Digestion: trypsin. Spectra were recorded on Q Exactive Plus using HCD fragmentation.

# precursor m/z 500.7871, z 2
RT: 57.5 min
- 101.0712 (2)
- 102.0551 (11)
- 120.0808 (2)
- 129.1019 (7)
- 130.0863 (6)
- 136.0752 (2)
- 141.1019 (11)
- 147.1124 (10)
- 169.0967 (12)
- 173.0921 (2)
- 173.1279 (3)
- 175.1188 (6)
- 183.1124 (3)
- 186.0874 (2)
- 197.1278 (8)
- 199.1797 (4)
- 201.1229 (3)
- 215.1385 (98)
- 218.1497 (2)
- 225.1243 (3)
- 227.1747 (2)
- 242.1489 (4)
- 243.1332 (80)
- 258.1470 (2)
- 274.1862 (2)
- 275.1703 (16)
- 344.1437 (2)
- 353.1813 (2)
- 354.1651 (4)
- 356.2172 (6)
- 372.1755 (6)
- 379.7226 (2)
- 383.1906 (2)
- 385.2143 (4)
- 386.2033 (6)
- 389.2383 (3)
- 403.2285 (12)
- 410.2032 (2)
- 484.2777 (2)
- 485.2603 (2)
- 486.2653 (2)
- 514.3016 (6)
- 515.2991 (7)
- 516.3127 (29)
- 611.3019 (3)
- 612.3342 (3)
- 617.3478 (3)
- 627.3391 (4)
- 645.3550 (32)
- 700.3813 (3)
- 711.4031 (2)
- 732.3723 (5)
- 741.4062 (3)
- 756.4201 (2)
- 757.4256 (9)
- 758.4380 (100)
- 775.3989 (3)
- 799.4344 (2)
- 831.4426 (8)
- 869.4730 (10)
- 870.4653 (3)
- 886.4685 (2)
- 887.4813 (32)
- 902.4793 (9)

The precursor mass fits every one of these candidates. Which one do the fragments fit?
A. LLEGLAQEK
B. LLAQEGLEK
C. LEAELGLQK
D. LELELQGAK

LELELQGAK, choice D. Compare the matched b and y ions: 5 for A, 5 for B, 6 for C and 12 for D.

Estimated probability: 0.99
Labelled peaks:
101.0712,immonium Q
102.0551,immonium E
129.1019,y_1-H2O
130.0863,y_1-NH3
147.1124,y_1
186.0874,QG internal
201.1229,y_2-NH3
215.1385,a_2
218.1497,y_2
225.1243,b_2-H2O
242.1489,LQ internal
243.1332,b_2
258.1470,y_3-NH3
275.1703,y_3
354.1651,ELE-H2O internal
356.2172,b_3
372.1755,ELE internal
379.7226,y_7++
386.2033,y_4-NH3
403.2285,y_4
484.2777,LELQ internal
485.2603,b_4
516.3127,y_5
627.3391,y_6-H2O
645.3550,y_6
741.4062,y_7-NH3
758.4380,y_7
869.4730,y_8-H2O
887.4813,y_8